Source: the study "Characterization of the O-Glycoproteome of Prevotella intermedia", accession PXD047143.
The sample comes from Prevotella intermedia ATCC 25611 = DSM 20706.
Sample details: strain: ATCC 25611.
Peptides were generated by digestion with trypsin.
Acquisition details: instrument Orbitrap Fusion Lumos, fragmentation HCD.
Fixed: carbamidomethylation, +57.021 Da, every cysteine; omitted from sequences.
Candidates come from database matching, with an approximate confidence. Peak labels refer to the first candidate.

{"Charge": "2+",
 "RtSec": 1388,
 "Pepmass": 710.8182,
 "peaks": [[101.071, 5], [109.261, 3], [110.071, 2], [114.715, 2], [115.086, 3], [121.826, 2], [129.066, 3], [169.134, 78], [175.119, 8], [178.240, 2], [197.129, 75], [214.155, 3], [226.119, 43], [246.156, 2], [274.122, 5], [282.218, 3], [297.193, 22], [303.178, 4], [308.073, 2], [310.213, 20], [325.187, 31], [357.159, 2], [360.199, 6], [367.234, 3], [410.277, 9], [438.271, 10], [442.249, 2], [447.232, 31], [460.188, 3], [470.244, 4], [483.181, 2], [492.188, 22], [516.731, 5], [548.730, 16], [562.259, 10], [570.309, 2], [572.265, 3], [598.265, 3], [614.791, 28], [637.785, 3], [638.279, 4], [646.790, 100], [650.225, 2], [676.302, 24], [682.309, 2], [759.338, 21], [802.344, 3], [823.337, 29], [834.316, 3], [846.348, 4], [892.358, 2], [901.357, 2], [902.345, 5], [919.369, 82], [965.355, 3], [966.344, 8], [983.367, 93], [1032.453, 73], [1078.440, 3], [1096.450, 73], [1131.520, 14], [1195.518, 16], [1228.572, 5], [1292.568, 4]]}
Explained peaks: 175.119 is y1; 246.156 is y2; 303.178 is y3; 360.199 is y4; 447.232 is y5; 562.259 is y6; 676.302 is y7; 823.337 is y8; 983.367 is y9; 492.188 is y9^2+; 1096.450 is y10; 548.730 is y10^2+; 1195.518 is y11; 598.265 is y11^2+; 1292.568 is y12; 646.790 is y12^2+; 682.309 is y13^2+; 129.066 is b2; 226.119 is b3; 325.187 is b4; 438.271 is b5; 759.338 is y8-64; 919.369 is y9-64; 965.355 is y9-18; 966.344 is y9-17; 460.188 is y9-64^2+; 483.181 is y9-18^2+; 1032.453 is y10-64; 1078.440 is y10-18; 516.731 is y10-64^2+; 1131.520 is y11-64; 1228.572 is y12-64; 614.791 is y12-64^2+; 637.785 is y12-18^2+; 638.279 is y12-17^2+; 101.071 is a2; 297.193 is a4; 410.277 is a5; 169.134 is internal-PV-28; 197.129 is internal-PV; 274.122 is internal-IC; 308.073 is internal-CM(ox); 310.213 is internal-PVI; 470.244 is internal-PVIC
Match: GAPVICM(ox)NDSGGAR, 0.99
Modified residues: oxidation on M7; Theoretical neutral mass: 1419.6235 Da; Error: -1.2 ppm; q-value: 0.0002; Precursor neutral mass: 1419.622 Da; Stretches of unproven order: none